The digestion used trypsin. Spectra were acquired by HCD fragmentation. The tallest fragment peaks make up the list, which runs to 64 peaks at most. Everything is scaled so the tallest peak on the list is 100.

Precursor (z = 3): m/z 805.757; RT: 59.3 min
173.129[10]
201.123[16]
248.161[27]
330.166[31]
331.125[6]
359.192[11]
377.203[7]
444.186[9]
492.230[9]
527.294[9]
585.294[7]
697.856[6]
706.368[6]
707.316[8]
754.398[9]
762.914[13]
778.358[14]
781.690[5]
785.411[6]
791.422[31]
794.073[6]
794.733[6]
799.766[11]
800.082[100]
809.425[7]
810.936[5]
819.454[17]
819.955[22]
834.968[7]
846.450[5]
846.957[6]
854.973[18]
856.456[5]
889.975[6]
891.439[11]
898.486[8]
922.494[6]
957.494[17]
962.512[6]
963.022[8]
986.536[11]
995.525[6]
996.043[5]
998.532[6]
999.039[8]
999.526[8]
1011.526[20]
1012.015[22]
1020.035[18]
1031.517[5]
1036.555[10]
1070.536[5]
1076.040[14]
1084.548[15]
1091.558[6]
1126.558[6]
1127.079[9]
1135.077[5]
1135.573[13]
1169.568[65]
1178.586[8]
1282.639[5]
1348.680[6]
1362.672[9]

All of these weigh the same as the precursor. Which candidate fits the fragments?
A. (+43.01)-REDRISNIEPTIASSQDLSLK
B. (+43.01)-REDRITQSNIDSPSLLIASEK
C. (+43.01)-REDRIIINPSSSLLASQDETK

C; (+43.01)-REDRIIINPSSSLLASQDETK. Number of matched b and y ions: 3 for A, 4 for B and 21 for C.

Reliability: confident, 99%
Peak labels:
173.129: internal SL-CO
201.123: internal SL
248.161: y2+
331.125: internal SQD
359.192: y3-H2O+
377.203: y3+
444.186: b3+
492.230: y4+
527.294: b8++
697.856: b12-NH3++
706.368: b12++
707.316: y6+
754.398: b13-NH3++
762.914: b13++
778.358: y7+
800.082: precursor-NH3+++
809.425: b6-NH3+
810.936: b14-NH3++
819.454: b14++
819.955: b14++ isotope
846.450: b15-NH3++
846.957: b15-NH3++ isotope
854.973: b15++
889.975: b16-NH3++
891.439: y8+
898.486: b16++
962.512: b17++
963.022: b17++ isotope
986.536: y18++
1011.526: b18-NH3++
1020.035: b18++
1036.555: b8-NH3+
1076.040: b19-NH3++
1084.548: b19++
1091.558: y10+
1126.558: b20-NH3++
1135.077: b20++
1135.573: b20++ isotope
1178.586: y11+
1362.672: y13+